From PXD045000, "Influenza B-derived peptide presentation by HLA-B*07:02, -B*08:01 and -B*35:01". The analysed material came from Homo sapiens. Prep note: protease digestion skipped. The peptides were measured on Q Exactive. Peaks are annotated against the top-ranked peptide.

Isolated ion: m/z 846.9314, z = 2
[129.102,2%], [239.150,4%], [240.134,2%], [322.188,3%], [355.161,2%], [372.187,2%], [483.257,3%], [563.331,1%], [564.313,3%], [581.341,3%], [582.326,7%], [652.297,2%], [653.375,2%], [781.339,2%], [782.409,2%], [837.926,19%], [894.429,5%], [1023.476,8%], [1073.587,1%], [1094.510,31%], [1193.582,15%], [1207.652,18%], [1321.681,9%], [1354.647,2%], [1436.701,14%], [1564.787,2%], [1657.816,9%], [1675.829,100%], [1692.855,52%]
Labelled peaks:
ion	m/z
b2-H2O+	239.150
b2-NH3+	240.134
y2+	322.188
b3-NH3+	355.161
b3+	372.187
b4-NH3+	483.257
b5-H2O+	581.341
b5-NH3+	582.326
y5+	652.297
y6+	781.339
b7-NH3+	782.409
prec-H2O++	837.926
y7+	894.429
y8+	1023.476
y9+	1094.510
y10+	1193.582
y11+	1321.681
b12-NH3+	1354.647
y12+	1436.701
y13+	1564.787
prec+	1692.855
What it could be:
1) QKDKVAELENSEFR - 0.99
PTMs: none
Elemental formula: C72H117N21O26
Explained intensity: 58%
Bonds covered: 10 of 13
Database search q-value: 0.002
Taxon: Homo sapiens
Observed mass: 1691.848 Da
Order not fixed by the main ion series: N10-E12, F13-R14